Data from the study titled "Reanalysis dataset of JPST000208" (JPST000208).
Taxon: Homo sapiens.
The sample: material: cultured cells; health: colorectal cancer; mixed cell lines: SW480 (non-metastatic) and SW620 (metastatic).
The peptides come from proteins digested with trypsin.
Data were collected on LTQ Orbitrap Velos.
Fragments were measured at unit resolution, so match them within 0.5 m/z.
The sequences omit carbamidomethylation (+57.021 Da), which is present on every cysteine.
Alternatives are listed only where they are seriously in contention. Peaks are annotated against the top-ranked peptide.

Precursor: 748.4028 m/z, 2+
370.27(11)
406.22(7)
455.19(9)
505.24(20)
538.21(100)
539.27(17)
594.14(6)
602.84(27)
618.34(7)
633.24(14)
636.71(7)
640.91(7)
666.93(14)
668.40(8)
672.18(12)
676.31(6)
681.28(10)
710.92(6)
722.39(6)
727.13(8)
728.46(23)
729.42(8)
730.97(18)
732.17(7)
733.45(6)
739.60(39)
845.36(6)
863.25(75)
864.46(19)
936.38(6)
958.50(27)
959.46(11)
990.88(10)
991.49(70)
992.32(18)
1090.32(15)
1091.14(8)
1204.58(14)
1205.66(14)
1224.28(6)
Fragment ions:
538.21: y4
863.25: y7 +LPD
991.49: y8 +K
1204.58: y10 +NV
602.84: y10^2
666.93: y11^2 +K
406.22: b3 +YKN
505.24: b4 +V
633.24: b5 +K
958.50: b8 +LPD
845.36: y7-H2O
728.46: b6-H2O
739.60: p-H2O^2
539.27: y4+i
959.46: b8+i
992.32: y8+i
Proposed sequence: YKNVKLPDAYER
Reliability: confident, 99%
Modifications: none
Molecular formula: C68H106N18O20
Precursor error: +5.3 ppm
Bonds covered: 6 of 11
Species: Homo sapiens
Observed mass: 1494.791 Da
Residues the ladder does not order: L6-D8, A9-R12